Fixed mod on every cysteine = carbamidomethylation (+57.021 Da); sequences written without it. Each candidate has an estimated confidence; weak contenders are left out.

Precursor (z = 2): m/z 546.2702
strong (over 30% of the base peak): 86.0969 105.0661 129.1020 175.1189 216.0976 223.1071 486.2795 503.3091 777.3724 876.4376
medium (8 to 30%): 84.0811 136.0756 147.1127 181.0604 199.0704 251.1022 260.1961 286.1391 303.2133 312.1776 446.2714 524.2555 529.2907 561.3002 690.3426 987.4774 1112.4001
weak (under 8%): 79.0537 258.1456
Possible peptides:
1) SQVSEDGTLR (secure, 99%)
Modified residues: none | Chemical formula: C43H74N14O19 | Theoretical neutral mass: 1090.5255 Da | Mass error: +0.3 ppm | Matched intensity: 45% | Bond coverage: 6 of 9 | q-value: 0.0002 | Precursor neutral mass: 1090.526 Da | Order not shown by the fragments: S1-Q2, G7-L9
Fragment assignments: 175.1189 (y1 +R) | 446.2714 (y4 +GTL) | 561.3002 (y5 +D) | 690.3426 (y6 +E) | 777.3724 (y7 +S) | 876.4376 (y8 +V) | 216.0976 (b2 +SQ) | 987.4774 (y9-NH3) | 199.0704 (b2-NH3) | 86.0969 (Imm-L/I)

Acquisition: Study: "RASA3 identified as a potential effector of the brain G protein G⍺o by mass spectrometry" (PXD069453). Sample organism: Mus musculus. Digestion of the proteins employed trypsin. MS instrument: Q Exactive Plus.